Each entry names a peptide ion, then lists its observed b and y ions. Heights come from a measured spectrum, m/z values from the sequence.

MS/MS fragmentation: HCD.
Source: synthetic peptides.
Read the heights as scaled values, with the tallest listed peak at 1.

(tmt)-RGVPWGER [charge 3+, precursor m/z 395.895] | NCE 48
175.12 1.00 (y1)
193.64 0.48 (b1^2)
222.15 0.27 (b2^2)
271.68 0.07 (b3^2)
304.16 0.03 (y2)
320.21 0.11 (b4^2)
322.66 0.01 (y5^2)
361.18 0.33 (y3)
386.27 0.09 (b1)
413.25 0.02 (b5^2)
443.29 0.09 (b2)
542.36 0.04 (b3)
547.26 0.32 (y4)
644.32 0.13 (y5)
800.40 0.03 (y7)

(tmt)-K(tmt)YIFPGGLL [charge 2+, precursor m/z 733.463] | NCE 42
132.10 0.06 (y1)
245.19 0.09 (y2)
456.28 0.23 (y5)
505.83 1.00 (b4^2)
554.35 0.06 (b5^2)
582.86 0.53 (b6^2)
587.43 0.69 (b1)
603.35 0.06 (y6)
611.37 0.42 (b7^2)
667.92 0.03 (b8^2)
750.49 0.61 (b2)
863.58 0.39 (b3)
1010.64 0.19 (b4)
1164.72 0.03 (b6)
1221.74 0.06 (b7)

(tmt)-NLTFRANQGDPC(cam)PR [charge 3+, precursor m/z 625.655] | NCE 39
175.12 0.06 (y1)
265.13 0.02 (y4^2)
272.17 0.10 (y2)
344.21 0.09 (b1)
415.18 0.03 (y7^2)
431.26 0.03 (b5^2)
432.20 0.02 (y3)
457.30 0.06 (b2)
523.80 0.02 (b7^2)
529.26 1.00 (y4)
558.34 0.09 (b3)
587.83 0.01 (b8^2)
616.34 0.03 (b9^2)
673.85 0.43 (b10^2)
701.30 0.01 (y6)
705.41 0.03 (b4)

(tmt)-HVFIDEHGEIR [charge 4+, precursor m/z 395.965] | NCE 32
175.12 0.14 (y1)
184.12 0.17 (b1^2)
233.65 0.04 (b2^2)
288.20 0.32 (y2)
306.17 0.29 (y5^2)
307.19 0.06 (b3^2)
363.73 0.02 (b4^2)
367.23 1.00 (b1)
369.86 0.01 (b7^3)
370.69 0.08 (y6^2)
417.25 0.05 (y3)
421.24 0.13 (b5^2)
428.20 0.21 (y7^2)
466.30 0.38 (b2)
474.27 0.50 (y4)
484.74 0.13 (y8^2)
558.28 0.06 (y9^2)
611.33 0.14 (y5)
613.37 0.11 (b3)
740.37 0.06 (y6)
841.48 0.03 (b5)
855.40 0.16 (y7)
968.48 0.01 (y8)

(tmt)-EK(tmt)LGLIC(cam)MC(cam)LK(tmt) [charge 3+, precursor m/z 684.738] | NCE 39
325.20 0.03 (y3^2)
358.74 0.12 (b2^2)
359.21 0.07 (b1)
376.28 0.73 (y1)
415.28 0.11 (b3^2)
443.79 0.71 (b4^2)
489.36 0.41 (y2)
500.33 1.00 (b5^2)
556.88 0.55 (b6^2)
636.89 0.50 (b7^2)
649.39 0.54 (y3)
702.41 0.12 (b8^2)
716.47 0.04 (b2)
780.43 0.31 (y4)
782.43 0.14 (b9^2)
829.55 0.06 (b3)
838.97 0.05 (b10^2)
847.50 0.06 (y10^2)
886.58 0.11 (b4)
940.46 0.41 (y5)
999.66 0.12 (b5)
1053.55 0.12 (y6)
1112.74 0.07 (b6)
1223.65 0.06 (y8)

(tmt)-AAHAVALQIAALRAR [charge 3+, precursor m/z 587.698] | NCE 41
175.12 0.25 (y1)
246.16 0.06 (y2)
255.16 1.00 (b3^2)
290.67 0.89 (b4^2)
293.69 0.02 (y5^2)
301.21 0.12 (b1)
329.21 0.03 (y6^2)
340.21 0.50 (b5^2)
372.24 0.28 (b2)
375.73 0.59 (b6^2)
385.75 0.04 (y7^2)
402.26 0.01 (y3)
432.27 0.06 (b7^2)
449.78 0.03 (y8^2)
496.30 0.07 (b8^2)
506.32 0.03 (y9^2)
509.30 0.29 (b3)
515.34 0.02 (y4)
541.84 0.02 (y10^2)
552.84 0.02 (b9^2)
580.34 0.24 (b4)
586.38 0.05 (y5)
588.36 0.10 (b10^2)
591.38 0.02 (y11^2)
626.90 0.03 (y12^2)
657.42 0.13 (y6)
679.41 0.11 (b5)
680.42 0.03 (b12^2)
695.43 0.03 (y13^2)
730.94 0.02 (y14^2)
750.45 0.11 (b6)
758.47 0.03 (b13^2)
770.50 0.08 (y7)
793.99 0.01 (b14^2)
863.53 0.04 (b7)
898.56 0.06 (y8)
991.59 0.01 (b8)
1011.64 0.03 (y9)
1082.68 0.03 (y10)
1181.75 0.01 (y11)
1252.78 0.01 (y12)

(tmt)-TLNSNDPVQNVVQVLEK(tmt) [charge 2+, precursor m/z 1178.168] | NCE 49
331.22 0.95 (b1)
376.28 0.53 (y1)
444.30 0.42 (b2)
505.32 0.24 (y2)
558.34 0.48 (b3)
618.40 0.28 (y3)
645.38 0.17 (b4)
717.47 0.11 (y4)
759.42 0.22 (b5)
845.53 0.03 (y5)
874.45 1.00 (b6)
944.60 0.04 (y6)
971.50 0.06 (b7)
1070.57 0.10 (b8)
1312.67 0.04 (b10)

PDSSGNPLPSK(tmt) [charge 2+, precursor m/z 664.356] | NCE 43
213.09 0.23 (b2)
300.12 0.13 (b3)
376.28 0.28 (y1)
387.15 0.02 (b4)
444.17 0.04 (b5)
463.31 0.15 (y2)
558.22 0.06 (b6)
560.36 1.00 (y3)
655.27 0.02 (b7)
673.44 0.09 (y4)
770.50 0.13 (y5)

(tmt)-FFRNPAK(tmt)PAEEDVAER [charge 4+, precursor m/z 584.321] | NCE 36
175.12 0.59 (y1)
304.16 0.02 (y2)
340.71 0.32 (b3^2)
375.20 0.07 (y3)
377.24 0.07 (b1)
397.73 0.23 (b4^2)
440.60 0.07 (b7^3)
446.26 0.01 (b5^2)
472.96 0.02 (b8^3)
474.27 0.46 (y4)
481.77 0.03 (b6^2)
496.63 0.03 (b9^3)
508.24 0.07 (y9^2)
514.28 0.03 (y12^3)
524.31 0.09 (b2)
539.65 0.13 (b10^3)
582.66 0.09 (b11^3)
589.29 0.10 (y5)
604.33 0.01 (y14^3)
621.01 1.00 (b12^3)
653.35 0.02 (y15^3)
654.03 0.19 (b13^3)
660.40 0.04 (b7^2)
677.71 0.21 (b14^3)
680.41 0.03 (b3)
686.87 0.16 (y10^2)
718.34 0.10 (y6)
720.72 0.28 (b15^3)
722.39 0.09 (y11^2)
770.91 0.34 (y12^2)
794.45 0.01 (b4)
827.93 0.10 (y13^2)
847.38 0.08 (y7)
918.42 0.06 (y8)
931.00 0.08 (b12^2)
962.54 0.03 (b6)
980.54 0.03 (b13^2)
1015.47 0.35 (y9)
1016.06 0.02 (b14^2)

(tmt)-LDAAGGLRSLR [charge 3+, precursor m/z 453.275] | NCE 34
175.12 0.46 (y1)
266.17 0.01 (y4^2)
288.20 0.05 (y2)
322.71 0.01 (y5^2)
343.25 0.09 (b1)
351.22 0.02 (y6^2)
375.24 0.23 (y3)
379.74 0.03 (y7^2)
415.25 0.04 (y8^2)
450.77 1.00 (y9^2)
458.28 0.77 (b2)
492.30 0.08 (b8^2)
508.29 0.18 (y10^2)
529.32 0.74 (b3)
531.34 0.05 (y4)
535.81 0.14 (b9^2)
592.35 0.15 (b10^2)
600.36 0.31 (b4)
657.38 0.11 (b5)
714.40 0.22 (b6)
827.48 0.02 (b7)
829.50 0.01 (y8)

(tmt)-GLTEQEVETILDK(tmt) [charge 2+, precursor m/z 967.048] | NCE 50
287.19 1.00 (b1)
376.28 0.36 (y1)
400.28 0.54 (b2)
491.30 0.07 (y2)
501.32 0.34 (b3)
604.39 0.04 (y3)
630.37 0.38 (b4)
717.47 0.01 (y4)
758.42 0.25 (b5)
887.47 0.18 (b6)
986.54 0.03 (b7)
1115.58 0.02 (b8)

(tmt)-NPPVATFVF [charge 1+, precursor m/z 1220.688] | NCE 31
344.21 0.64 (b1)
441.27 0.20 (b2)
538.32 0.03 (b3)
637.39 0.31 (b4)
708.42 0.29 (b5)
780.43 0.03 (y7)
809.47 0.24 (b6)
877.48 1.00 (y8)
956.54 0.29 (b7)
1055.61 0.21 (b8)